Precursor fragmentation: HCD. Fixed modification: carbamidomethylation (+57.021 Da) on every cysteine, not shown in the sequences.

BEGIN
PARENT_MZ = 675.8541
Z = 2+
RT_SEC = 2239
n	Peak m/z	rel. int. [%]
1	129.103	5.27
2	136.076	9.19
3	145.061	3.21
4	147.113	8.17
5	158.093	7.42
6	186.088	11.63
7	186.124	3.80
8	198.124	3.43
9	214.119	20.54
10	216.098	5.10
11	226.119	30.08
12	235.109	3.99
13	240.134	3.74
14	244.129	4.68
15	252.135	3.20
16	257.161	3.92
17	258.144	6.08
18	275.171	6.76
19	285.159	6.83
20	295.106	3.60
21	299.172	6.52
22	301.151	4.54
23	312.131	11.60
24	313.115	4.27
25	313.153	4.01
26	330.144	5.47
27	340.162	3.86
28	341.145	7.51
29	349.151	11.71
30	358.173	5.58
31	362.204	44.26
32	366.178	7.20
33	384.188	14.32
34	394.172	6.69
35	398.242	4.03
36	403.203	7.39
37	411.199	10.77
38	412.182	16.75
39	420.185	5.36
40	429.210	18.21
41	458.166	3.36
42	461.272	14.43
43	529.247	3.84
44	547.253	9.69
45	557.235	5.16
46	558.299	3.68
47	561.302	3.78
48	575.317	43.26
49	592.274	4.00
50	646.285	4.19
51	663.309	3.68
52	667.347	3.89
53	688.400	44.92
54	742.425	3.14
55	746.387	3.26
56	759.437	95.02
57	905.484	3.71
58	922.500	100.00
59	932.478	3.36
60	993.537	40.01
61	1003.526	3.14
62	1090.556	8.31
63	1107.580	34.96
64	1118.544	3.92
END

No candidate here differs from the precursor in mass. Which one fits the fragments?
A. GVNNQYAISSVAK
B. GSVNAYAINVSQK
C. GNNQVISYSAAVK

The answer is GSVNAYAINVSQK, option B. b and y ions matched to peaks: 1 for A, 16 for B and 1 for C.

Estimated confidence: confident
Marked peaks:
* 129.103 = y1-H2O
* 136.076 = imm Y
* 145.061 = b2
* 147.113 = y1
* 158.093 = internal NA-CO
* 186.088 = internal NA
* 186.124 = internal VN-CO
* 214.119 = internal VN
* 216.098 = internal SQ
* 226.119 = b3-H2O
* 235.109 = internal AY
* 244.129 = b3
* 257.161 = y2-H2O
* 258.144 = y2-NH3
* 275.171 = y2
* 285.159 = internal VNA
* 299.172 = internal AIN
* 301.151 = internal SVN
* 340.162 = b4-H2O
* 341.145 = b4-NH3
* 349.151 = internal NAY
* 358.173 = b4
* 362.204 = y3
* 398.242 = internal AINV
* 411.199 = b5-H2O
* 412.182 = b5-NH3
* 420.185 = internal NAYA
* 429.210 = b5
* 461.272 = y4
* 575.317 = y5
* 592.274 = b6
* 646.285 = b7-NH3
* 663.309 = b7
* 667.347 = precursor-NH3²⁺
* 688.400 = y6
* 759.437 = y7
* 922.500 = y8
* 993.537 = y9
* 1090.556 = y10-NH3
* 1107.580 = y10